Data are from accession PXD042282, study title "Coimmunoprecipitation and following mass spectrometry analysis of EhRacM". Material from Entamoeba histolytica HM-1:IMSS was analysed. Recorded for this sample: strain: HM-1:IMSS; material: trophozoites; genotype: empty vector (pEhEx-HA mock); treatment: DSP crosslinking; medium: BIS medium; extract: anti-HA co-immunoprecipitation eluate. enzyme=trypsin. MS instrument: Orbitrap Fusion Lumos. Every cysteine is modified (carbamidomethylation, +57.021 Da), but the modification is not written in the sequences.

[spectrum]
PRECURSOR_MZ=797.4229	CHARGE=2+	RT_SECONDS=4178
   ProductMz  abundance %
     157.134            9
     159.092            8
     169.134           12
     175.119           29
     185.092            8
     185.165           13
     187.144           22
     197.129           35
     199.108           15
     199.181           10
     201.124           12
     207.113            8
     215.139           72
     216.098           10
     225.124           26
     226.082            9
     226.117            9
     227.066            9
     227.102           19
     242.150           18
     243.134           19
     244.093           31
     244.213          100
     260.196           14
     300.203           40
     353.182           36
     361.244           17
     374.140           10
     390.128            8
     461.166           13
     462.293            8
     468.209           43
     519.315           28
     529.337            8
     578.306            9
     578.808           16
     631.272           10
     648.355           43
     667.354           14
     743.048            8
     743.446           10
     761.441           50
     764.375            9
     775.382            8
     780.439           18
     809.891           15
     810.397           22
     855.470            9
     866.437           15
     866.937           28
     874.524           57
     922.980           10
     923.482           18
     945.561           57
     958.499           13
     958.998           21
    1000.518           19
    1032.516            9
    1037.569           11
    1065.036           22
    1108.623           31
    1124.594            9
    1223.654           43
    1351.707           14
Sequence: ELQDYALLEGTTLK
Estimated probability: 0.99
Modified residues: none; Matched intensity: 48%; Bond coverage: 11 of 13; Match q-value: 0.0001; Protein match: J domain-containing protein (EHI_188910, C4M2V8); Location: 584-597; Observed mass: 1592.831 Da; Residues whose order the peaks leave open: E1-L2, L13-K14
Assigned peaks:
mz,ion
215.139,a2
216.098,internal-QD-CO
225.124,b2-H2O
242.150,internal-LQ
243.134,b2
244.093,internal-QD
260.196,y2
353.182,b3-H2O
361.244,y3
462.293,y4
468.209,b4-H2O
519.315,y5
631.272,b5-H2O
648.355,y6
667.354,y12-H2O^2
761.441,y7
874.524,y8
945.561,y9
1108.623,y10
1223.654,y11
1351.707,y12